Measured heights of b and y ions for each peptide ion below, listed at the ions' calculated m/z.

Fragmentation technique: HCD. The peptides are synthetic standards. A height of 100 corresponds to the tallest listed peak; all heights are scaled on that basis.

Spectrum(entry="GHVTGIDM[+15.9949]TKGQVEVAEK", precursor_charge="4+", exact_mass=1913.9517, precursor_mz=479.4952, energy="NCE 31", mz=[147.113, 195.088, 223.634, 276.155, 294.156, 347.193, 395.204, 414.189, 446.261, 452.225, 494.277, 544.801, 565.309, 575.304, 590.289, 618.319, 621.301, 670.835, 675.832, 680.336, 827.372, 859.452, 928.419], intensity=[49, 78, 3, 33, 47, 73, 16, 3, 100, 83, 9, 15, 47, 56, 9, 25, 25, 12, 30, 22, 4, 25, 3], assignment=["y1", "b2", "y4++", "y2", "b3", "y3", "b4", "b8++", "y4", "b5", "y9++", "y10++", "b6", "y5", "b17+++", "y11++", "b12++", "b13++", "y12++", "b7", "b8", "y8", "b9"])

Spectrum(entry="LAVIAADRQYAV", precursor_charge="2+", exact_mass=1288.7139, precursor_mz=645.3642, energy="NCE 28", mz=[118.086, 185.128, 189.123, 284.197, 352.187, 397.281, 447.227, 468.318, 469.775, 503.769, 539.355, 551.306, 553.304, 586.825, 636.346, 751.373, 810.483, 822.410, 893.448, 938.542, 1006.532, 1101.605, 1105.600, 1172.642, 1176.637], intensity=[8, 77, 25, 100, 4, 17, 1, 10, 14, 4, 3, 11, 3, 4, 7, 16, 5, 42, 76, 19, 41, 14, 12, 5, 4], assignment=["y1", "b2", "y2", "b3", "y3", "b4", "y8++", "b5", "b9++", "y9++", "b6", "b10++", "y10++", "b11++", "y5", "y6", "b8", "y7", "y8", "b9", "y9", "b10", "y10", "b11", "y11"])

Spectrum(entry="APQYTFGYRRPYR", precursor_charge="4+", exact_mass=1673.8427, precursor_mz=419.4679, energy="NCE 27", mz=[169.097, 175.119, 372.202, 405.884, 435.235, 460.239, 484.265, 502.925, 535.276, 557.799, 608.323, 689.854, 753.884], intensity=[6, 2, 2, 9, 2, 69, 2, 100, 55, 3, 8, 10, 5], assignment=["b2", "y1", "y8+++", "y9+++", "y3", "y10+++", "y7++", "y11+++", "y12+++", "y8++", "y9++", "y10++", "y11++"])

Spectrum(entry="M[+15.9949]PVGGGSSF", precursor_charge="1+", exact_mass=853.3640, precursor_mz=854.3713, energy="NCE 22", mz=[245.095, 253.118, 340.150, 344.164, 397.172, 401.185, 454.193, 458.207, 511.215, 515.228, 602.260, 610.283, 689.292, 707.336], intensity=[36, 5, 5, 100, 3, 33, 5, 29, 75, 38, 70, 65, 64, 29], assignment=["b2", "y2", "y3", "b3", "y4", "b4", "y5", "b5", "y6", "b6", "b7", "y7", "b8", "y8"])

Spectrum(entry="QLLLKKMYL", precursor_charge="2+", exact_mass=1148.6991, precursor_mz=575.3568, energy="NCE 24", mz=[132.102, 242.150, 295.165, 355.234, 398.243, 426.206, 454.786, 468.318, 509.810, 511.328, 554.301, 596.413, 682.396, 724.508, 795.480, 855.548, 908.564, 1018.612, 1021.648], intensity=[7, 61, 41, 31, 5, 6, 22, 9, 40, 18, 31, 5, 44, 11, 50, 22, 100, 6, 7], assignment=["y1", "b2", "y2", "b3", "y6++", "y3", "y7++", "b4", "b8++", "y8++", "y4", "b5", "y5", "b6", "y6", "b7", "y7", "b8", "y8"])

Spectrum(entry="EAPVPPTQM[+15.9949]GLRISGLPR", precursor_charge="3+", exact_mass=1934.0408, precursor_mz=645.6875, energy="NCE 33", mz=[175.119, 201.087, 272.172, 298.140, 397.208, 529.309, 622.351, 672.874, 721.401, 769.927, 819.461, 867.988], intensity=[4, 6, 2, 7, 2, 1, 2, 5, 24, 100, 5, 8], assignment=["y1", "b2", "y2", "b3", "b4", "y5", "y11++", "y12++", "y13++", "y14++", "y15++", "y16++"])

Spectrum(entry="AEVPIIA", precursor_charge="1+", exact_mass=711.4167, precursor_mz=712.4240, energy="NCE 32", mz=[201.087, 203.139, 300.155, 316.223, 397.208, 413.276, 510.292, 512.344, 623.376], intensity=[44, 42, 22, 4, 24, 100, 16, 8, 6], assignment=["b2", "y2", "b3", "y3", "b4", "y4", "b5", "y5", "b6"])

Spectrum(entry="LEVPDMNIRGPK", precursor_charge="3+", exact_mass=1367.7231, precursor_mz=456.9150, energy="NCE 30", mz=[243.134, 301.187, 342.202, 408.231, 465.745, 514.271, 563.805, 570.372, 628.327, 684.415, 815.456, 930.483, 1027.535], intensity=[36, 2, 1, 11, 5, 100, 25, 3, 4, 6, 10, 12, 7], assignment=["b2", "y3", "b3", "y7++", "y8++", "y9++", "y10++", "y5", "y11++", "y6", "y7", "y8", "y9"])